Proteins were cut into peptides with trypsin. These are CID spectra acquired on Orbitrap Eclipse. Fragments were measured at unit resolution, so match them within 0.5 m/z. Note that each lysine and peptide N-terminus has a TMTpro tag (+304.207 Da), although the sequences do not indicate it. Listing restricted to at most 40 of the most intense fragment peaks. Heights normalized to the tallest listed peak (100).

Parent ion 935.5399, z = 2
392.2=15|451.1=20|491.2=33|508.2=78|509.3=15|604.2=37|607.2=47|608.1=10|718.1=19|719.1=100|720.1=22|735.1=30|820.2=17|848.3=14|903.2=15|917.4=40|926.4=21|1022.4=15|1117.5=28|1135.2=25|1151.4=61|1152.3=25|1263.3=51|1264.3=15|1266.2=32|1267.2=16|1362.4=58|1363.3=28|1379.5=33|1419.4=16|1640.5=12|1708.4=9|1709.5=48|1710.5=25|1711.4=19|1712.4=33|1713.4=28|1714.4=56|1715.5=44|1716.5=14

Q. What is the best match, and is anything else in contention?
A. SVIDTDSLQVGK
Match confidence: secure

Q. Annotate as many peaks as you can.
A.
392.2	b1
451.1	y1
491.2	b2
508.2	y2
509.3	y2 isotope
604.2	b3
607.2	y3
608.1	y3 isotope
718.1	y4-17
719.1	b4
720.1	b4 isotope
735.1	y4
820.2	b5
848.3	y5
926.4	precursor-18^2+
1022.4	b7
1117.5	b8-18
1135.2	b8
1151.4	y8
1152.3	y8 isotope
1263.3	b9
1264.3	b9 isotope
1266.2	y9
1267.2	y9 isotope
1362.4	b10
1363.3	b10 isotope
1379.5	y10
1419.4	b11

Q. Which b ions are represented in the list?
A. b1, b2, b3, b4, b5, b7, b8, b9, b10 and b11.

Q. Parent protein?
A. Gene 40 protein (40, O48396), residues 273 to 284.